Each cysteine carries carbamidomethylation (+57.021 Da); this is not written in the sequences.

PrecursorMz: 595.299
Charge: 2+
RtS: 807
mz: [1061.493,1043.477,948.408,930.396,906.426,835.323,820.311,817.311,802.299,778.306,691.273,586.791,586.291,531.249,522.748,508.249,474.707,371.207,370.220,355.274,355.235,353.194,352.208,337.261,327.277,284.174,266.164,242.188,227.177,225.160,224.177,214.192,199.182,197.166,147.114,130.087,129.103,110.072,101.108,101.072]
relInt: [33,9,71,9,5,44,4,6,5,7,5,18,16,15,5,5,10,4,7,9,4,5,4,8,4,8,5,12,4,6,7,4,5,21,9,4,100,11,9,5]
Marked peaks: y1 = 147.114 | y2 = 284.174 | y3 = 371.207 | y5 = 691.273 | y6 = 778.306 | y7 = 835.323 | y8 = 948.408 | y8^2 = 474.707 | y9 = 1061.493 | y9^2 = 531.249 | b2 = 242.188 | b3 = 355.274 | b8 = 906.426 | b9 = 1043.477 | y1-H2O = 129.103 | y1-NH3 = 130.087 | y2-H2O = 266.164 | y3-H2O = 353.194 | y7-H2O = 817.311 | y8-H2O = 930.396 | b2-H2O = 224.177 | b2-NH3 = 225.160 | b3-H2O = 337.261 | a1 = 101.108 | a2 = 214.192 | a3 = 327.277 | parent-H2O^2 = 586.291 | parent-NH3^2 = 586.791 | LL-CO internal = 199.182 | LL internal = 227.177 | immonium H = 110.072
Candidate sequences:
1. KLLGSCCSHK (confidence 99%)
Modifications: only the fixed ones
Molecular formula: C48H84N16O15S2
Calculated mass: 1188.5743 Da
Matched intensity: 88%
Bond coverage: 8 of 9

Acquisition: The specimen is from Homo sapiens. Digest: trypsin. Fragmentation: HCD.